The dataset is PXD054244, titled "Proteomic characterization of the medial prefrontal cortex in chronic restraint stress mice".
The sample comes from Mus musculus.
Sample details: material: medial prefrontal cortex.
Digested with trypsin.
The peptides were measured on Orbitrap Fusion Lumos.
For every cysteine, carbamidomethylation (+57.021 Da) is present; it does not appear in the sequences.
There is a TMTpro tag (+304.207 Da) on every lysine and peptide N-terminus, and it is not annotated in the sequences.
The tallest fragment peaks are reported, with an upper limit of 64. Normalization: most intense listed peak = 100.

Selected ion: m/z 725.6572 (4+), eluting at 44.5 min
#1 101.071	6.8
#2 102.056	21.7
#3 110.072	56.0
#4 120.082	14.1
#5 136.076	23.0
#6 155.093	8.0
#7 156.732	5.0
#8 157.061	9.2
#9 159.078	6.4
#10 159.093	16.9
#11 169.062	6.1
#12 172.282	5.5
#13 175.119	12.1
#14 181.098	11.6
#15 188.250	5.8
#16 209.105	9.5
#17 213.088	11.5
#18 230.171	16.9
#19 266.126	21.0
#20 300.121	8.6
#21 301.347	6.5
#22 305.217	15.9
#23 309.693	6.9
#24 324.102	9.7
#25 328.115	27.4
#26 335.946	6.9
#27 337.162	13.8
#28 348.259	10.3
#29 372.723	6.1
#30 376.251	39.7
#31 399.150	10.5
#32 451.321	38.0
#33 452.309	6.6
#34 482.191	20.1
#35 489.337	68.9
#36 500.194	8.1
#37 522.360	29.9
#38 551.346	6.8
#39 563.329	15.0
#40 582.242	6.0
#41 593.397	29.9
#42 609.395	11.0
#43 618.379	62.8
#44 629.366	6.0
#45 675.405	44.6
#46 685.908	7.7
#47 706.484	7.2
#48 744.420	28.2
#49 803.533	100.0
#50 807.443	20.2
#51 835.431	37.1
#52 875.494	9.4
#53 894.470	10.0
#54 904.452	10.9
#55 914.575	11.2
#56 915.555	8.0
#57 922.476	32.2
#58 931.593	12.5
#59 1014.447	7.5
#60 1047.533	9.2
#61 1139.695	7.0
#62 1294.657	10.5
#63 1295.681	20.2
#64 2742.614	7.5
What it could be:
  ALEGCSPDDATILLAHQPLAAK - confident, 99%
Mods: only the fixed ones; Precursor mass error: +7.8 ppm; Cleavages seen: 13 of 21; From protein: Transmembrane protein with metallophosphoesterase domain (Tmppe, D3Z286)
Explained peaks: imm(Q) (101.07), imm(E) (102.06), imm(H) (110.07), AH internal (209.11), PD internal (213.09), HQ internal (266.13), SPD internal (300.12), intact tag (305.22), PDD internal (328.12), AHQ internal (337.16), a1 (348.26), b1 (376.25), PDDA internal (399.15), y1 (451.32), b2 (489.34), y2 (522.36), y3 (593.40), b3 (618.38), b4 (675.41), y4 (706.48), y5 (803.53), a5 (807.44), b5 (835.43), a6 (894.47), b6-H2O (904.45), y6-NH3 (914.58), b6 (922.48), y6 (931.59), y8 (1139.70)